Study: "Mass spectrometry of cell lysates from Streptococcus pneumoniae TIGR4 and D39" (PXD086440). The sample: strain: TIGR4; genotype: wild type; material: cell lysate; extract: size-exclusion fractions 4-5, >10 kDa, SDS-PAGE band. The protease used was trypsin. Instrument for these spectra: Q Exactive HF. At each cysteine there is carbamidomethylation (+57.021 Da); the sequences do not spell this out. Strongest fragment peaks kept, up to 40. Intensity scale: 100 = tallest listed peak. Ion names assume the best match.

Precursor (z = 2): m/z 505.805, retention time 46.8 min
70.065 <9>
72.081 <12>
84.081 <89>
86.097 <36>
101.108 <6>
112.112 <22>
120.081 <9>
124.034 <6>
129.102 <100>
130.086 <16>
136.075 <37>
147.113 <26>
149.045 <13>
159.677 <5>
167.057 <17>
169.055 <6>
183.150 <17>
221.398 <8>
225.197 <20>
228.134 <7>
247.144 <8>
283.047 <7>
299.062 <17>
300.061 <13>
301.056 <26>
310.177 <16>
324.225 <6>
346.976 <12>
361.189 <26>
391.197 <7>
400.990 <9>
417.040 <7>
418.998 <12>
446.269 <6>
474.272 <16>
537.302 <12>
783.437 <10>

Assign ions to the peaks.
y1+ +K at 147.113; y2+ +Y at 310.177; y4+ +NL at 537.302; y6+ +FV at 783.437; y1-H2O+ at 129.102; y1-NH3+ at 130.086; a1+ at 101.108; int FVN at 361.189; int NLY at 391.197; int FVNL at 474.272; imm(V) at 72.081; imm(K-NH3) at 84.081; imm(L/I) at 86.097; imm(F) at 120.081; imm(Y) at 136.075

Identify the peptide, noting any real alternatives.
- KVFVNLYK [99%]

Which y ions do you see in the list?
y1, y2, y4 and y6.

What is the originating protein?
Valine--tRNA ligase (valS, Q97S45, Streptococcus pneumoniae), residues 158 to 165.